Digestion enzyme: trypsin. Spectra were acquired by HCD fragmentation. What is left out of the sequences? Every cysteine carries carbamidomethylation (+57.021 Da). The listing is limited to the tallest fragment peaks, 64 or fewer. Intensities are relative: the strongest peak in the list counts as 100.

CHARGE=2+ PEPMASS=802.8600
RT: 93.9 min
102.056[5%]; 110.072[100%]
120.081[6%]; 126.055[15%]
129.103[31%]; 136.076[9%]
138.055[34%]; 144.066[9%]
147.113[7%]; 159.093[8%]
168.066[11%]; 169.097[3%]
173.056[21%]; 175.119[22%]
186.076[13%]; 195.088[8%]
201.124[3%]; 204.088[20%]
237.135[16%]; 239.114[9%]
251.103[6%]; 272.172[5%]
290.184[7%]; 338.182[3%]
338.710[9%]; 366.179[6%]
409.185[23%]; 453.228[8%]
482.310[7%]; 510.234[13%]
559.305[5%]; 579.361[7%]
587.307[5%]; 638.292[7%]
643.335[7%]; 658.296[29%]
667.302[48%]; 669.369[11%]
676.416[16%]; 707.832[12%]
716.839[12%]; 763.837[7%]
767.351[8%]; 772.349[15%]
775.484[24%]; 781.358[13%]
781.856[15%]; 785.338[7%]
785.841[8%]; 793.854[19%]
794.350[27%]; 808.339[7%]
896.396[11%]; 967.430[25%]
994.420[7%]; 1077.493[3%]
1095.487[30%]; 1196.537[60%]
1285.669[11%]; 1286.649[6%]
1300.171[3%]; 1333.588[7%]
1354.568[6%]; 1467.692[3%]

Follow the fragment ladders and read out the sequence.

For the precursor at m/z 802.8600 in charge state 2+, the neutral mass is 1603.705 Da.

We read the y series from the C-terminus, starting from water plus a proton (19.018):
y1 175.119: +156.101 = R
y3 453.228: +278.109 = a gap that could be D + Y, or F + M
y ion 767.351: +314.123 = a gap that could be Q + W
y ion 896.396: +129.045 = E
y ion 967.430: +71.034 = A
y ion 1095.487: +128.057 = Q
y ion 1196.537: +101.050 = T
y ion 1333.588: +137.051 = H
From: last y ion; to: whole peptide (MH+); difference: 271.12 = a gap that could be D + R

b ladder, starting at 1.007 for a proton, read from the N-terminus:
b ion 173.056: +172.049 = a gap that could be D + G
b ion 409.185: +236.129 = a gap that could be H + V
b ion 510.234: +101.049 = T
b ion 638.292: +128.058 = Q

Between the cleavages of b 173.056 and y 1333.588, by the precursor mass: 99.08 = V

Putting the steps together: <172.049>VHTQAE<314.123><278.109>R. This is not a full sequence.

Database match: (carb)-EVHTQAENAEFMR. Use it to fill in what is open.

Gap 172.049 -> (carb)-E (172.048)
Gap 314.123 -> NAE (314.123)
Gap 278.109 -> FM (278.109)
Whole peptide: calculated 1603.705 Da, measured 1603.705.

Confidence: very high, 99%
Fragment assignments: {"102.056": "immonium E", "110.072": "immonium H", "120.081": "immonium F", "173.056": "b1", "175.119": "y1", "237.135": "int(VH)", "239.114": "int(HT)", "338.182": "int(VHT)", "409.185": "b3", "453.228": "y3", "510.234": "b4", "638.292": "b5", "658.296": "y11-H2O(2+)", "667.302": "y11(2+)", "707.832": "y12-H2O(2+)", "716.839": "y12(2+)", "767.351": "y6", "793.854": "p-H2O(2+)", "794.350": "p-NH3(2+)", "896.396": "y7", "967.430": "y8", "1077.493": "y9-H2O", "1095.487": "y9", "1196.537": "y10", "1333.588": "y11"}